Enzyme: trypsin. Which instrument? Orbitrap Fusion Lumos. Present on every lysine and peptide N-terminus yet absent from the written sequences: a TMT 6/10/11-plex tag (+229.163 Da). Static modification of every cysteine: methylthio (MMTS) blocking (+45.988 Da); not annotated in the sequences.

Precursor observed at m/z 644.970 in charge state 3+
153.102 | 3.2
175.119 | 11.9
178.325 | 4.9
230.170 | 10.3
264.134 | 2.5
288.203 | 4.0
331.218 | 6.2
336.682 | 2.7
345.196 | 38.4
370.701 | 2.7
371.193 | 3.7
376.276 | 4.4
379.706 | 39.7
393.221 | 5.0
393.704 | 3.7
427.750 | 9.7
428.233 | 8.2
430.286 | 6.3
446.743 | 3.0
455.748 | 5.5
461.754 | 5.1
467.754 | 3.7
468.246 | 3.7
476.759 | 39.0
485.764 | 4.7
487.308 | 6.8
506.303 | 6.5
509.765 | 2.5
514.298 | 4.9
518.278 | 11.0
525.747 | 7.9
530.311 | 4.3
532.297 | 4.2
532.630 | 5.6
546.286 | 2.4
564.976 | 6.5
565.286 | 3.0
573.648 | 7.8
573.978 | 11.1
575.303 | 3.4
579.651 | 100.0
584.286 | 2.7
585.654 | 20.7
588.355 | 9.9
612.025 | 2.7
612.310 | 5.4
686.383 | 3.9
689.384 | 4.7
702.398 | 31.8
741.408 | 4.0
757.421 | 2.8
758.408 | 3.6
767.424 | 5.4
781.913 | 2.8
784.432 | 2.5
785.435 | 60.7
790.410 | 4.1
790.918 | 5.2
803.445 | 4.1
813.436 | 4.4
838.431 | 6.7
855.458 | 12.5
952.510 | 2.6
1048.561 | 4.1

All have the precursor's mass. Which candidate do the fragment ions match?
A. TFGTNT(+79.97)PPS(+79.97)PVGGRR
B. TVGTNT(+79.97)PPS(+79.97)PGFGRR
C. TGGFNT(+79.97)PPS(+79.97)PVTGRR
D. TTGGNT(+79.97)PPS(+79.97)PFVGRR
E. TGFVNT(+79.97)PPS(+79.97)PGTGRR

TVGTNT(+79.97)PPS(+79.97)PGFGRR, listed as B. Matched b and y ions per candidate: 2 for A, 9 for B, 3 for C, 3 for D and 2 for E.

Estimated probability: 99%
Peak annotations: y1 (175.119), intact tag (230.170), b1 (331.218), y6-NH3^2 (336.682), y6^2 (345.196), y7-H3PO4^2 (379.706), y8-H3PO4^2 (428.233), b2 (430.286), y9-H3PO4^2 (476.759), b3 (487.308), y4-NH3 (518.278), y9^2 (525.747), y5-NH3 (575.303), b4 (588.355), p-H3PO4^3 (612.310), y6 (689.384), b5 (702.398), y7-H3PO4 (758.408), b6-H3PO4 (785.435), y8-H3PO4 (855.458), y9-H3PO4 (952.510)